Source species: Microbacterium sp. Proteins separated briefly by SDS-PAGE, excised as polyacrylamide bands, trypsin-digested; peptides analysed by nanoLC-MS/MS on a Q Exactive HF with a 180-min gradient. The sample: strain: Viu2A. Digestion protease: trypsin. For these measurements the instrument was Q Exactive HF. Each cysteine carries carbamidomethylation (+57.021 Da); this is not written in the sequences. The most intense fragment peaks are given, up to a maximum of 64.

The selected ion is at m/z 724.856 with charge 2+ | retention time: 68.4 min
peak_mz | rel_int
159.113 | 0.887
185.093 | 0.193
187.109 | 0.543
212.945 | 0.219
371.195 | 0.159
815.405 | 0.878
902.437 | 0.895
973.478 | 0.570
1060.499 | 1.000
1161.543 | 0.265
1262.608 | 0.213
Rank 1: SVTTSASPDELWR
Estimated confidence: 99%
Modified residues: none | Explained intensity: 96% | Bonds covered: 6 of 12 | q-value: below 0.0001 | Protein: SDR family oxidoreductase (F6W70_10895, A0AAD3X0M5) | Location: 364-376 | Neutral mass: 1447.697 Da | Order not fixed by the main ion series: S1-V2, P8-R13
Assigned peaks: y9 at 1060.499, y7 at 902.437, a2 at 159.113, y6 at 815.405, y8 at 973.478, b2 at 187.109, y10 at 1161.543, y11 at 1262.608, internal SP at 185.093, b4-H2O at 371.195